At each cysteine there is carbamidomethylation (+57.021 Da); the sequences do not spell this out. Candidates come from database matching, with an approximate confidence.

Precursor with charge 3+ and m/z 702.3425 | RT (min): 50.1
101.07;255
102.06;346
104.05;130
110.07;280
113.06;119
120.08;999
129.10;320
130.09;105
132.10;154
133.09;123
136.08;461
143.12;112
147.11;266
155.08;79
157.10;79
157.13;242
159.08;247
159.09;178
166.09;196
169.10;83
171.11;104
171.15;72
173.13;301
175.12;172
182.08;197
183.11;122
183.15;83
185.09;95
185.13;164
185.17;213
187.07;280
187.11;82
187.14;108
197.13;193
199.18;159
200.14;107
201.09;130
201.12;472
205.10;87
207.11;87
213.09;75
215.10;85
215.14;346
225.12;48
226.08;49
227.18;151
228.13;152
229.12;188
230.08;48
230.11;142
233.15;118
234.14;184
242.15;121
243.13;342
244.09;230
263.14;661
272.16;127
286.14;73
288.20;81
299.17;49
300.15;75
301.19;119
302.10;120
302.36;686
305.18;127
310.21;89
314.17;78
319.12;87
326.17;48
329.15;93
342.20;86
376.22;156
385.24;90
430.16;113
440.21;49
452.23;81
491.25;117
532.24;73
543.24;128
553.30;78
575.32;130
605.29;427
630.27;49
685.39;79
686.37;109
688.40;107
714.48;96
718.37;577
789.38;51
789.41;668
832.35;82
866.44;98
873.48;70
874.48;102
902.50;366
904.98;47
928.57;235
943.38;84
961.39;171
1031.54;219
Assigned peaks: 147.11 -> y1 +K, 234.14 -> y2 +S, 305.18 -> y3 +A, 376.22 -> y4 +A, 491.25 -> y5 +D, 605.29 -> y6 +N, 718.37 -> y7 +I, 789.41 -> y8 +A, 902.50 -> y9 +L, 1031.54 -> y10 +E, 187.07 -> b2 +DA, 302.10 -> b3 +D, 430.16 -> b4 +Q, 543.24 -> b5 +L, 630.27 -> b6 +S, 832.35 -> b8 +MA, 961.39 -> b9 +E, 129.10 -> y1-18, 130.09 -> y1-17, 943.38 -> b9-18, 159.08 -> a2, 230.11 -> AAS internal, 299.17 -> AIN internal, 314.17 -> AEI internal, 101.07 -> imm. Q, 102.06 -> imm. E, 104.05 -> imm. M
Plausible peptides:
1. DADQLSMAEIELAINDAASK: 99%
Modifications: none
Share of listed intensity explained: 33%
Cleavages seen: 17 of 19
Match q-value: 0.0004
Neutral mass: 2104.006 Da
Order not shown by the fragments: D1-A2, M7-A8

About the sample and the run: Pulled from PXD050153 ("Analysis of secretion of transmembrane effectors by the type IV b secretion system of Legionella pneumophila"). Sample source (organism): Legionella pneumophila. The sample was digested using trypsin. How were the spectra acquired? On Q Exactive, using HCD.